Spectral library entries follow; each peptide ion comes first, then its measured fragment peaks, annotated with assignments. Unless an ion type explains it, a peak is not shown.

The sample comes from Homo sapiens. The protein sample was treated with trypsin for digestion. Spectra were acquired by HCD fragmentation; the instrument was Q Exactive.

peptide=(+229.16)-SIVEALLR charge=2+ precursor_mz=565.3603
157.108 3 y(1)-H2O
158.092 16 y(1)-NH3
175.119 85 y(1)
185.128 5 int AL
185.165 3 int IV-CO
199.181 5 int LL-CO
201.123 6 int VE-CO
213.160 2 int IV
227.175 4 int LL
229.118 8 int VE
230.170 75 whole tag
271.176 22 y(2)-NH3
288.203 10 y(2)
289.207 12 a(1)
292.180 2 y(5)-H2O 2+
300.155 9 int VEA
314.171 5 int EAL
317.202 27 b(1)
384.260 5 y(3)-NH3
401.286 3 y(3)
402.291 13 a(2)
413.240 6 int IVEA
430.286 37 b(2)
472.324 40 y(4)
501.359 5 a(3)
529.354 33 b(3)
556.356 6 prec-H2O 2+
601.367 7 y(5)
630.402 9 a(4)
658.398 84 b(4)
700.436 15 y(6)
711.421 2 b(5)-H2O
729.435 100 b(5)
813.521 13 y(7)
842.518 34 b(6)
Estimated confidence: 99%

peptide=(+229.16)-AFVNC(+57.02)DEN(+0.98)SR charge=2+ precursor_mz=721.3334
133.043 1 immonium C(cam)
158.092 7 y(1)-NH3
175.119 12 y(1)
230.170 20 whole tag
244.140 2 y(2)-H2O
245.124 8 y(2)-NH3
262.151 100 y(2)
273.212 8 a(1)
301.207 14 b(1)
359.168 1 y(3)-H2O
360.150 1 y(3)-NH3
377.178 4 y(3)
390.107 1 int NC(+57.02)D
405.106 1 int C(+57.02)DE
420.281 2 a(2)
448.276 18 b(2)
506.222 6 y(4)
519.349 2 a(3)
547.343 11 b(3)
661.385 2 b(4)
936.444 6 b(6)
937.446 7 b(6) iso1
1180.511 3 b(8)
Estimated confidence: 99%